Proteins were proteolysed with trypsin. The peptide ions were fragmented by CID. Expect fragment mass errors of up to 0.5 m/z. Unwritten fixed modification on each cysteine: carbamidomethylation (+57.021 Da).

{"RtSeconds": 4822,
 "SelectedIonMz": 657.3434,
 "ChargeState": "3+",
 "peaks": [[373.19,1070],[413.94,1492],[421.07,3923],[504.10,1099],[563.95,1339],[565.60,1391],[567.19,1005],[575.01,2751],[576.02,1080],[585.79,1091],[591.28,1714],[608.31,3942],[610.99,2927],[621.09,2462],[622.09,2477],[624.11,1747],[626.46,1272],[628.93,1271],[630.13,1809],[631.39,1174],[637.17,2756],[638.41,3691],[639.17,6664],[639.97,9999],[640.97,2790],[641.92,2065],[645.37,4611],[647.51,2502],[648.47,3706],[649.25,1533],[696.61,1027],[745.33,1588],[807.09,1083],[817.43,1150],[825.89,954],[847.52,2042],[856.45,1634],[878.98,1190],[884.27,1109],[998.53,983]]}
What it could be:
1. STILNLLAGDLNPSEGEAR (90%)
Formula: C83H140N24O31 | Precursor error: -1.7 ppm | Bonds covered: 4 of 18 | Observed mass: 1969.008 Da
Peak assignments: 648.47 -> y6 | 745.33 -> y7 | 373.19 -> y7 2+ | 608.31 -> y12 2+ | 998.53 -> b10 | 696.61 -> b14-H2O 2+